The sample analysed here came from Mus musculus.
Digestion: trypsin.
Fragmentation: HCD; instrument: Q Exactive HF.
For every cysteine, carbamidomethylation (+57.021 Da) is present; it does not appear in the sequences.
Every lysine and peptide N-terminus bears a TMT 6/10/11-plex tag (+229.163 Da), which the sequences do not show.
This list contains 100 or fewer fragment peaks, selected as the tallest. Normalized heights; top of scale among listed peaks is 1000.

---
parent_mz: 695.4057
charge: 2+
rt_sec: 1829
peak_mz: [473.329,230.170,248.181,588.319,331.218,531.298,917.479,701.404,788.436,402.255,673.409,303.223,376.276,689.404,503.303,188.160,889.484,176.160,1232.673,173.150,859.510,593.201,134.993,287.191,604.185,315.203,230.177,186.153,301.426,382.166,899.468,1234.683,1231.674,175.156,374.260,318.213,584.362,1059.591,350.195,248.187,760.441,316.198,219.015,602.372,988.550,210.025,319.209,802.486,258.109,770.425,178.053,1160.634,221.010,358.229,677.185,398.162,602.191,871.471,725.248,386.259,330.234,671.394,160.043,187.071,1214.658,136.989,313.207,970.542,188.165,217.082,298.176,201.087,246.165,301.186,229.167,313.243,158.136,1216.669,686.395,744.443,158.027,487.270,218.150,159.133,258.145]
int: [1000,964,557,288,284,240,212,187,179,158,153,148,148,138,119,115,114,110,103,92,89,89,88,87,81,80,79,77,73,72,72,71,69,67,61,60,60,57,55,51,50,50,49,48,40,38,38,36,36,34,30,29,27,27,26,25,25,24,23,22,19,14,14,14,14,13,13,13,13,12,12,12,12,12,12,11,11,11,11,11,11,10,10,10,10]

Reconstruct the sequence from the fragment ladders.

With a charge of 2+, the precursor at m/z 695.4057 amounts to 1388.797 Da as a neutral molecule.

y ladder from the C-terminus, baseline water + proton = 19.018:
y1 376.276: +357.258 = K(+229.16)
y2 473.329: +97.053 = P
y3 602.372: +129.043 = E
y4 689.404: +87.032 = S
y5 802.486: +113.082 = L/I
y6 859.510: +57.024 = G
y7 988.550: +129.040 = E
y8 1059.591: +71.041 = A
The last y ion falls 330.21 short of MH+, which corresponds to T with the terminal +229.16

Reading from the N-terminal end, the b series starts at a proton (1.007):
b1 331.218: +330.211 = T with the terminal +229.16
b2 402.255: +71.037 = A
b3 531.298: +129.043 = E
b4 588.319: +57.021 = G
b5 701.404: +113.085 = L/I
b6 788.436: +87.032 = S
b7 917.479: +129.043 = E
MH+ - H2O - last b ion: 454.31 = maybe K(+229.16) + P; order not shown

Result: TAEGLSEPK, 1388.792 Da (calculated). The steps do not tell L from I, so the letters chosen there are not shown by the ladders.

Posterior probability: 99%
Peak annotations:
* 376.276 = y1 +K
* 473.329 = y2 +P
* 602.372 = y3 +E
* 689.404 = y4 +S
* 802.486 = y5 +L
* 859.510 = y6 +G
* 988.550 = y7 +E
* 1059.591 = y8 +A
* 331.218 = b1 +T
* 402.255 = b2 +A
* 531.298 = b3 +E
* 588.319 = b4 +G
* 701.404 = b5 +L
* 788.436 = b6 +S
* 917.479 = b7 +E
* 584.362 = y3-H2O
* 671.394 = y4-H2O
* 970.542 = y7-H2O
* 770.425 = b6-H2O
* 899.468 = b7-H2O
* 303.223 = a1
* 374.260 = a2
* 503.303 = a3
* 673.409 = a5
* 760.441 = a6
* 889.484 = a7
* 686.395 = precursor-H2O^2
* 187.071 = int. EG
* 201.087 = int. AE
* 217.082 = int. SE
* 258.109 = int. AEG
* 258.145 = int. GLS
* 230.170 = intact tag